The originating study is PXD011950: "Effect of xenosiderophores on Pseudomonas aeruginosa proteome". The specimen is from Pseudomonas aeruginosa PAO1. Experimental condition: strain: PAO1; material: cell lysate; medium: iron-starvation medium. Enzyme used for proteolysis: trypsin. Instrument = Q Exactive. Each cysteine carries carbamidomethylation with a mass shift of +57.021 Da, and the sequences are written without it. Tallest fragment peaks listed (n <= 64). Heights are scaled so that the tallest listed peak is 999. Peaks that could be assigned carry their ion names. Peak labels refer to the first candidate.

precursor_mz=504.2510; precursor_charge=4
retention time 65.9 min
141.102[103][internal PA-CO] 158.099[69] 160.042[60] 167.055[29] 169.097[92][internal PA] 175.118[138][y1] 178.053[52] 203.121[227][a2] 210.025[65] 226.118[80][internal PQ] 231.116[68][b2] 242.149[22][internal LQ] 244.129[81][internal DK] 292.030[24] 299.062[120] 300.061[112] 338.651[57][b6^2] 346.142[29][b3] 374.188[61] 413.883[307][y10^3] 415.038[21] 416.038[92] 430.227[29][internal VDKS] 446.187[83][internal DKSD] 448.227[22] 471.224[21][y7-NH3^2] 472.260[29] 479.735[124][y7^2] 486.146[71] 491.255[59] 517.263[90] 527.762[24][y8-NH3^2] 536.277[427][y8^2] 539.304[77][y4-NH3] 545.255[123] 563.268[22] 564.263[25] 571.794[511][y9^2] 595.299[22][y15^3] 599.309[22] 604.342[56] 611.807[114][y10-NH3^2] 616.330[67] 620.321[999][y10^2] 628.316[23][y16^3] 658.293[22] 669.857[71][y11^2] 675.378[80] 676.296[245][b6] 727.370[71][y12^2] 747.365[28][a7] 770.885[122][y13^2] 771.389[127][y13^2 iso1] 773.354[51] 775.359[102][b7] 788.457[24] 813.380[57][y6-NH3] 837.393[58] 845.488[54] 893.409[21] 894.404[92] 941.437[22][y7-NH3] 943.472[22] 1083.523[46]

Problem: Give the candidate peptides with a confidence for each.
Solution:
1. MVDKSDVPALQNCPQRR (0.90)

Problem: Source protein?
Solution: Small ribosomal subunit protein uS12 (rpsL, Q9HWD0), residues 15 to 31.